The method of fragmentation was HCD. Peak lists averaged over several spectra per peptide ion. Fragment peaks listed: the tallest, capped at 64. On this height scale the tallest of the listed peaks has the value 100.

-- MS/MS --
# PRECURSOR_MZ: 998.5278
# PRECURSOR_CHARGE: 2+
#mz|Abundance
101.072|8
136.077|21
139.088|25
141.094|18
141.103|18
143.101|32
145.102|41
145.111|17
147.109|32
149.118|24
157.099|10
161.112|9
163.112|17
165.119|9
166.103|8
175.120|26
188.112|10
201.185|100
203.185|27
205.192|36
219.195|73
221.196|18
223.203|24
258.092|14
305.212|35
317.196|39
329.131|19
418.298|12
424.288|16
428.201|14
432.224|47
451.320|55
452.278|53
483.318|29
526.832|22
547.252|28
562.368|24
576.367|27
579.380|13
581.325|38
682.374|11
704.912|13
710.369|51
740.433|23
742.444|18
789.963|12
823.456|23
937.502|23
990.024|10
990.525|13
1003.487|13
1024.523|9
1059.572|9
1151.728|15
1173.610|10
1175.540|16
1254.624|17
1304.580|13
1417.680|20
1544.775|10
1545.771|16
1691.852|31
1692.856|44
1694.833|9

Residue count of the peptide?
11 residues.

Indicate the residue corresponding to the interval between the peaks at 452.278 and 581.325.
The distance between the peaks is 129.047, which fits the residue mass of glutamate (E), 129.043.

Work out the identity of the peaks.
immonium Q (101.072), immonium Y (136.077), whole tag (305.212), a1 (424.288), y1 (451.320), b1 (452.278), y2 (579.380), b2 (581.325), a3 (682.374), b3 (710.369), y3 (742.444), b4 (823.456), b5 (937.502), precursor-NH3++ (990.024), precursor-NH3++ 13C (990.525), b6 (1024.523), y6 (1059.572), y7 (1173.610), b8 (1254.624), b9 (1417.680), y10 (1544.775), b10 (1545.771)

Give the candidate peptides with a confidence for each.
[iTRAQ8plex]-FEELNSTEYQK[iTRAQ8plex], 0.99

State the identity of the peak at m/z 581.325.
Assignment for m/z 581.325: b2, i.e. the first 2 residues (FE), charge 1+.

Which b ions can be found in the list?
b1, b2, b3, b4, b5, b6, b8, b9 and b10.

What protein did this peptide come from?
Energy-dependent translational throttle protein EttA (ettA, P0A9W3), residues 294 to 304.